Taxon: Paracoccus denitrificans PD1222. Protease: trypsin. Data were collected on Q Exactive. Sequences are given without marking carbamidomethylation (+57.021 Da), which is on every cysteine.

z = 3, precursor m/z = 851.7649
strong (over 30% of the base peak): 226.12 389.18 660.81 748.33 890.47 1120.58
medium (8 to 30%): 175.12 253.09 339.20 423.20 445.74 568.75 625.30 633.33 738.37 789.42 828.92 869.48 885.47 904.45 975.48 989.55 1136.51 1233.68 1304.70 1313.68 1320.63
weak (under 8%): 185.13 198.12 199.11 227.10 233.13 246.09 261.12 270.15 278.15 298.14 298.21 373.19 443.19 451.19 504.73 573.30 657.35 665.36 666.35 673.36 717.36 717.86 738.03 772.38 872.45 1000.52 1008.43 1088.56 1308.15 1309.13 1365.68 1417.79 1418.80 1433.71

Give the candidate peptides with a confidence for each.
HDPTPAEPYQIALMVPQFLTER - near certain

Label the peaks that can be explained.
y7: 890.47
b7: 748.33
y9: 1120.58
b12++: 660.81
internal PQ: 226.12
internal PYQ: 389.18
b11++: 625.30
y8: 989.55
b10: 1136.51
b10++: 568.75
y10: 1233.68
y11: 1304.70
b12: 1320.63
b2: 253.09
y1: 175.12
y7++: 445.74
b8++: 423.20
internal IA: 185.13
y5: 665.36
internal PY-CO: 233.13
b9: 1008.43
b4: 451.19
internal PY: 261.12
internal PAE: 298.14
internal PYQIA: 573.30
b13: 1433.71
internal PQ-CO: 198.12
y12 M+1: 1418.80
y7-H2O: 872.45
internal PT: 199.11
y12: 1417.79
b13++ M+1: 717.86
b13++: 717.36
internal EP: 227.10
internal TPA: 270.15
internal IAL: 298.21
b9++: 504.73
internal PQF: 373.19

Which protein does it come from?
Monooxygenase, FAD-binding protein (Pden_3048, A1B6I5), residues 95 to 116.

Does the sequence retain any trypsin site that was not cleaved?
Missed cleavages: none.